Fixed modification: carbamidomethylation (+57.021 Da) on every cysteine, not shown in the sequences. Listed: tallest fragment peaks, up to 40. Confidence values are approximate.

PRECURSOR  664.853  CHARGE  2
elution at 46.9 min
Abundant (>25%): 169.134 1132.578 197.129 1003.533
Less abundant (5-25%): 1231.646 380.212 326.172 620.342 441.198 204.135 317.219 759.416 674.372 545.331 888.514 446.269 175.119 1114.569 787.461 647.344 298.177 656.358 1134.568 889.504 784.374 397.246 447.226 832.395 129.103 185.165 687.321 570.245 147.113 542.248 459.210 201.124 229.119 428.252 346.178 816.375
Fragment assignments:
m/z 129.103: y1-H2O
m/z 147.113: y1
m/z 169.134: a2
m/z 197.129: b2
m/z 201.124: internal VE-CO
m/z 204.135: y2
m/z 229.119: internal VE
m/z 298.177: a3
m/z 317.219: y3
m/z 326.172: b3
m/z 428.252: y4-H2O
m/z 441.198: b4
m/z 459.210: internal EDTL
m/z 542.248: b5
m/z 545.331: y5
m/z 656.358: y6-H2O
m/z 674.372: y6
m/z 784.374: b7
m/z 787.461: y7
m/z 888.514: y8
m/z 1003.533: y9
m/z 1114.569: y10-H2O
m/z 1132.578: y10
m/z 1231.646: y11
Best candidate: PVEDTLEVELGK (confidence 0.99)
Elemental formula: C58H97N13O22
Monoisotopic mass: 1327.6871 Da
Intensity explained: 74%
Species: Homo sapiens
Observed mass: 1327.691 Da
Order taken from the database: V8-E9

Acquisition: Sample: Homo sapiens. The fragmentation method was HCD.